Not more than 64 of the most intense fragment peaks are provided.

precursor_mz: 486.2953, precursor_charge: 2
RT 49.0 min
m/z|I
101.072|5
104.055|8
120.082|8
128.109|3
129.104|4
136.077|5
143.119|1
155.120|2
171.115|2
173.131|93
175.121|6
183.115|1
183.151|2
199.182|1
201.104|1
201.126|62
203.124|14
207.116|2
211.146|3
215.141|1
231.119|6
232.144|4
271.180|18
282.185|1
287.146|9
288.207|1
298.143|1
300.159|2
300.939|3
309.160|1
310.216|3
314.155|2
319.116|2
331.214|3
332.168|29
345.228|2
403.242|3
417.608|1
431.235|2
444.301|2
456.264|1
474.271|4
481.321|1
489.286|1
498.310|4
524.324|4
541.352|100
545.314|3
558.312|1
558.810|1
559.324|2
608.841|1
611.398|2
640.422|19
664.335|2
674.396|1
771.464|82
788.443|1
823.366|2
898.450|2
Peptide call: TVMVPLVGR
Posterior probability: 0.99
Other possibilities: nothing close
Theoretical neutral mass: 970.5634 Da
Mass error: +13.0 ppm
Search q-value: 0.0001
Order taken from the database: T1-V2
Identified fragments:
| m/z | ion |
|---|---|
| 104.06 | imm. M |
| 173.13 | a2 |
| 175.12 | y1 |
| 183.12 | b2-H2O |
| 183.15 | int PL-CO |
| 201.13 | b2 |
| 203.12 | int VM-CO |
| 211.15 | int PL |
| 231.12 | int VM |
| 232.14 | y2 |
| 271.18 | y5 2+ |
| 310.22 | int VPL |
| 314.16 | b3-H2O |
| 331.21 | y3 |
| 332.17 | b3 |
| 403.24 | a4 |
| 431.24 | b4 |
| 444.30 | y4 |
| 524.32 | y5-NH3 |
| 541.35 | y5 |
| 640.42 | y6 |
| 771.46 | y7 |

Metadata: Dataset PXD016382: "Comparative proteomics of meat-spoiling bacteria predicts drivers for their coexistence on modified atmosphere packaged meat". The enzyme used for digestion was trypsin. Instrument used: Q Exactive HF-X. Fragmentation used: HCD.